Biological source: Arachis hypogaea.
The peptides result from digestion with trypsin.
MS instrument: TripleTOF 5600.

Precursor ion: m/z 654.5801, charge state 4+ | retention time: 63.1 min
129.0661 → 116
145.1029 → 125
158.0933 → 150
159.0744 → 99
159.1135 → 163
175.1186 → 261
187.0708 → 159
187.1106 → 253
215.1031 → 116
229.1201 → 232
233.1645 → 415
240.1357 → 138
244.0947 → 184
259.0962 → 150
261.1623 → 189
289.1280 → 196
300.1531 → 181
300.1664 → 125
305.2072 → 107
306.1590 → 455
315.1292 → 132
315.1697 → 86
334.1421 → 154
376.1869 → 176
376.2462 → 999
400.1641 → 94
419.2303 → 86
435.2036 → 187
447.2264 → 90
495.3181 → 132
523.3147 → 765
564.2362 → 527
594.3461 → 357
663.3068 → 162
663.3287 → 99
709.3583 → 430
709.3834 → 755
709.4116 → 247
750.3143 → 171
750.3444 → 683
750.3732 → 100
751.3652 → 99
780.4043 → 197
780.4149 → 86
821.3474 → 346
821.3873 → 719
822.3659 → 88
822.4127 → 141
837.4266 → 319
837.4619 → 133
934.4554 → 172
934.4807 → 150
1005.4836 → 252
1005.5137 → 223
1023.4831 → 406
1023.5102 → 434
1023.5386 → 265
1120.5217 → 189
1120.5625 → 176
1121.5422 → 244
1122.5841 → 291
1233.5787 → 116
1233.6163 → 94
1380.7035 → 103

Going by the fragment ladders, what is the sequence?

The 4+ precursor ion, m/z 654.5801, has neutral mass 2614.291 Da.

Reading the y ions from the C-terminus, with water plus a proton (19.018) as the start:
y1 175.1186: +156.1008 = R
y2 306.1590: +131.0404 = M
y3 435.2036: +129.0446 = E
y4 564.2362: +129.0326 = E
y5 663.3068: +99.0706 = V
y6 750.3444: +87.0376 = S
y7 821.3873: +71.0429 = A
y8 934.4554: +113.0681 = L/I
y? 1120.5217: +186.0663 = maybe W, or A + D, or E + G; order not shown
y? 1233.6163: +113.0946 = L/I
y? 1380.7035: +147.0872 = F
Last y ion to whole peptide (MH+): 1234.60 = an unassigned stretch

Series: b; read from: N-terminus; start: a proton (1.007):
b1 376.2462: +375.2389 = A with the terminal +304.21
b2 523.3147: +147.0685 = F
b3 594.3461: +71.0314 = A
b4 709.3834: +115.0373 = D
b5 780.4149: +71.0315 = A
b6 837.4266: +57.0117 = G
b? 1023.5102: +186.0836 = maybe W, or A + D, or E + G, or S + V; order not shown
b? 1122.5841: +99.0739 = V

Across the two ladders, b 1122.5841 to the complement of y 1380.7035: 113.02 = L/I

Sequence with mass gaps: [iTRAQ8plex]-AFADAG(186.0836 Da)VLFL(186.0663 Da)LASVEEMR. L = Leu or Ile.

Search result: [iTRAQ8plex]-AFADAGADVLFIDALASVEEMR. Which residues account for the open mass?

186.0836 Da is AD, whose residues add up to 186.064.
186.0663 Da is DA, whose residues add up to 186.064.
Its calculated mass is 2614.326 Da, and the precursor gives 2614.291.

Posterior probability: 99%
Fragment assignments: int(AG) (129.07) | y1-NH3 (158.09) | int(AS) (159.07) | y1 (175.12) | int(AD) (187.07) | int(DV) (215.10) | int(ID) (229.12) | int(DAG) (244.09) | y2-NH3 (289.13) | int(IDA) (300.15) | y2 (306.16) | int(ADAG) (315.13) | int(FAD) (334.14) | int(FID) (376.19) | b1 (376.25) | y3 (435.20) | int(FIDA) (447.23) | a2 (495.32) | b2 (523.31) | y4 (564.24) | b3 (594.35) | y5 (663.31) | b4 (709.38) | y6 (750.34) | b5 (780.41) | y7 (821.39) | b6 (837.43) | y8 (934.46) | b8-H2O (1005.48) | y9 (1005.51) | b8 (1023.51) | y10 (1120.52) | y21²⁺ (1120.56) | b9 (1122.58) | y11 (1233.62) | y12 (1380.70)